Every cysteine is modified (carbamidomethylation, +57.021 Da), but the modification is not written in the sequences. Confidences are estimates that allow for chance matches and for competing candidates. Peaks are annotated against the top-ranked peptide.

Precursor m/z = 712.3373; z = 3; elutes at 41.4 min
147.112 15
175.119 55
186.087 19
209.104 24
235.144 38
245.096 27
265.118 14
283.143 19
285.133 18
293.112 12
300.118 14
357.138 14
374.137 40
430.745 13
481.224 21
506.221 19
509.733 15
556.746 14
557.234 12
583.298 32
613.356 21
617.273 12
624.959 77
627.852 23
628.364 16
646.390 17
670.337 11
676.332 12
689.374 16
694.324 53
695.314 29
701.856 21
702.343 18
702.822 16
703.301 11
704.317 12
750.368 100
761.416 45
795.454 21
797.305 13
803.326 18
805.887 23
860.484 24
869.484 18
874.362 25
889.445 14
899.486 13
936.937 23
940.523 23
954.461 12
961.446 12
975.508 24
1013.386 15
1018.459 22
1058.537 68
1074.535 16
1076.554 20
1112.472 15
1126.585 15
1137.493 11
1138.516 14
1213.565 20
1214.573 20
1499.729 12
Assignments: 175.12 (y1 +R), 646.39 (y5), 761.42 (y6 +D), 860.48 (y7 +V), 430.75 (y7(2+)), 975.51 (y8 +D), 1076.55 (y9 +T), 1499.73 (y13), 750.37 (y13(2+)), 936.94 (y16(2+) +PM[Oxidation]E), 624.96 (y16(3+)), 1018.46 (y17(2+) +Y), 1058.54 (y9-H2O), 805.89 (y14-H2O(2+)), 235.14 (a2), 374.14 (int. PM[Oxidation]E)
Hits:
* VYPM[Oxidation]EPPNDTDVDETIKR (99%)
Mods: oxidation on M4 | Chemical formula: C91H143N23O34S | Monoisotopic mass: 2133.9889 Da | Cleavages seen: 9 of 17 | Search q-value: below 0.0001

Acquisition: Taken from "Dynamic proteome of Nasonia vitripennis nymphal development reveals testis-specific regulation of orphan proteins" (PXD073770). Organism of origin: Nasonia vitripennis. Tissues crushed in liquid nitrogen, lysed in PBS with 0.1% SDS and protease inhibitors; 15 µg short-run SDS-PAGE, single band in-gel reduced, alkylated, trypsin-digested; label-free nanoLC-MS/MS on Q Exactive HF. The digest was prepared with trypsin. Which instrument? Q Exactive HF.